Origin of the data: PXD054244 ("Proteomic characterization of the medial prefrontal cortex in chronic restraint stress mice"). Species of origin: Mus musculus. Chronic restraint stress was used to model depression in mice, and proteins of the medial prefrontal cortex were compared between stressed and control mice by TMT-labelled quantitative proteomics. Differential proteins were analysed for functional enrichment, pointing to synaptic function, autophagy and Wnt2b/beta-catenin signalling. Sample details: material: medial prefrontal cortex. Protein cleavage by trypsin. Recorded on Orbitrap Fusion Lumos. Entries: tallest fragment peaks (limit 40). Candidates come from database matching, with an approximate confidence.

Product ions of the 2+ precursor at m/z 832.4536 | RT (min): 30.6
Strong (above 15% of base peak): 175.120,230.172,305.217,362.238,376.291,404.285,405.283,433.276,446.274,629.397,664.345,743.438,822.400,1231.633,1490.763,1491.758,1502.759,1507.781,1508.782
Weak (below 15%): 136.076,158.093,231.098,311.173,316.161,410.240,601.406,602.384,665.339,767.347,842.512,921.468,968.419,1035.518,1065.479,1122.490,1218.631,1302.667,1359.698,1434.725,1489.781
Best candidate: (tmtpro)-GAPVNVSSSDLTGR
Estimated probability: 99%
Other candidates: none
Mods: a TMTpro tag on the N-terminus | Molecular formula: C63[13C]7H119N19[15N]2O25 | Theoretical neutral mass: 1662.8862 Da | Intensity explained: 48% | Protein match: Casein kinase I isoform delta (Csnk1d, Q9DC28) | Residues: 376-389 | Taxon: Mus musculus | Measured neutral mass: 1662.893 Da
Peaks accounted for: 158.093 -> y1-NH3, 175.120 -> y1, 305.217 -> intact tag, 311.173 -> PVN internal, 316.161 -> y3-NH3, 362.238 -> b1, 405.283 -> a2, 410.240 -> PVNV internal, 433.276 -> b2, 446.274 -> y4, 601.406 -> a4, 629.397 -> b4, 743.438 -> b5, 822.400 -> y8, 842.512 -> b6, 921.468 -> y9, 1035.518 -> y10, 1218.631 -> b10, 1231.633 -> y12, 1302.667 -> y13, 1489.781 -> b13